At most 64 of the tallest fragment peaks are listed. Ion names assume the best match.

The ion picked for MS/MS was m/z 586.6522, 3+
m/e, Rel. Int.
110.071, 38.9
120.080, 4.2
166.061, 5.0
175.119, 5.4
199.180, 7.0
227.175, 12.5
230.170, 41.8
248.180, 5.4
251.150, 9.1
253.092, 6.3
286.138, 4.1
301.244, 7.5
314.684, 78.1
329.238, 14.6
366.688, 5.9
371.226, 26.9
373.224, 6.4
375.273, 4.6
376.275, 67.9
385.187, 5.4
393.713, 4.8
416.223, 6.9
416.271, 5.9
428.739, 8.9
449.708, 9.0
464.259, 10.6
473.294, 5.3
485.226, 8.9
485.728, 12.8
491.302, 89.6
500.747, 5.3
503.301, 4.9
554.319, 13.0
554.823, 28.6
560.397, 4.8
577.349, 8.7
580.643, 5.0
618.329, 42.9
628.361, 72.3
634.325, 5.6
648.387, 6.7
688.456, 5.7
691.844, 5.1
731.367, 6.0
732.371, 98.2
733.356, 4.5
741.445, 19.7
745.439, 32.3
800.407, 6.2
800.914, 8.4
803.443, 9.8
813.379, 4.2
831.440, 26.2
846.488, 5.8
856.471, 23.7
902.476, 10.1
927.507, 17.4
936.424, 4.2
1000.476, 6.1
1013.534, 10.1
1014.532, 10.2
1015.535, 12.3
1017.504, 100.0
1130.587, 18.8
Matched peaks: 110.07: imm. H | 230.17: whole tag | 251.15: int. LH | 253.09: int. HD | 286.14: int. VAD | 301.24: a1 | 314.68: y3^2+ | 329.24: b1 | 371.23: y4^2+ | 376.28: y1 | 416.27: b2 | 428.74: y5^2+ | 464.26: y6^2+ | 473.29: y2-18 | 491.30: y2 | 503.30: b3 | 580.64: precursor-18^3+ | 618.33: b4 | 628.36: y3 | 634.33: b10^2+ | 691.84: b11^2+ | 732.37: b5 | 741.45: y4 | 803.44: a6 | 831.44: b6 | 856.47: y5 | 902.48: b7 | 927.51: y6 | 1000.48: b8-17 | 1017.50: b8 | 1130.59: b9
Best match: (+229.16)-VSSDNVADLHDK(+229.16)
Estimated confidence: very strong, 99%
Modifications: a TMT 6/10/11-plex tag on the N-terminus and a TMT 6/10/11-plex tag on K12
Formula: C69[13C]8H126N18[15N]2O26
Precursor error: -0.8 ppm
Intensity explained: 76%
Backbone bonds with an ion: 11 of 11
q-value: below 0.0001
Protein: Proteasome subunit beta (PSMB5, A0ABI7XV33)
Protein positions: 246-257
Species: Felis catus
Measured neutral mass: 1756.935 Da

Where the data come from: organism=Felis catus. Recorded for this sample: material: kidney cortex. The protein sample was treated with trypsin for digestion. Spectrometer: Orbitrap Fusion Lumos.